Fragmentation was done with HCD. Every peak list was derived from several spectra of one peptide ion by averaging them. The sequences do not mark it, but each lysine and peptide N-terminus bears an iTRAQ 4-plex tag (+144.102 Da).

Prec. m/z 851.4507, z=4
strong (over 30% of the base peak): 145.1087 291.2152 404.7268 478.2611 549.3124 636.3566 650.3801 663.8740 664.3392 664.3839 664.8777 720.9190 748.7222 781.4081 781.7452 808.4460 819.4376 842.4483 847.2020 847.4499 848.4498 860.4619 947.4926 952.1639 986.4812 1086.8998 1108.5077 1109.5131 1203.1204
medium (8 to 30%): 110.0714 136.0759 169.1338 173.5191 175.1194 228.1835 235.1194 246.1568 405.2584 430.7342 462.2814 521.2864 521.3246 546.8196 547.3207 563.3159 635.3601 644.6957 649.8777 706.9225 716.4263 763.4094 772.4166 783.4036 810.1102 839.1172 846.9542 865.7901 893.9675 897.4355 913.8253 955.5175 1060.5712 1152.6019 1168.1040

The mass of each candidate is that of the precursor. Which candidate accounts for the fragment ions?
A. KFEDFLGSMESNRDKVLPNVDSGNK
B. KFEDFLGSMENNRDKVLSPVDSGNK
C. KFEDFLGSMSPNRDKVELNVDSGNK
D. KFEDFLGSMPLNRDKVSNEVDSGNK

KFEDFLGSMENNRDKVLSPVDSGNK, option B.

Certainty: high, 99%
Fragment ions: y4 at 549.31; y7 at 860.46; b4(2+) at 404.73; b18(3+) at 848.45; precursor-17(4+) 13C at 847.45; y5 at 664.34; b17(3+) at 819.44; precursor-17(4+) at 847.20; b14(2+) at 986.48; y8 at 947.49; b16(3+) at 781.75; b4 at 808.45; y7-18 at 842.45; b21(3+) at 952.16; y1 at 291.22; intact tag at 145.11; b5(2+) at 478.26; b15(3+) at 748.72; precursor-18(4+) at 846.95; y6 at 763.41; y11(2+) at 716.43; y7(2+) at 430.73; y19(2+) at 1168.10; y3 at 462.28; b20(3+) at 913.83; y21(3+) at 865.79; y9 at 1060.57; b5 at 955.52; b7(2+) at 563.32; y2 at 405.26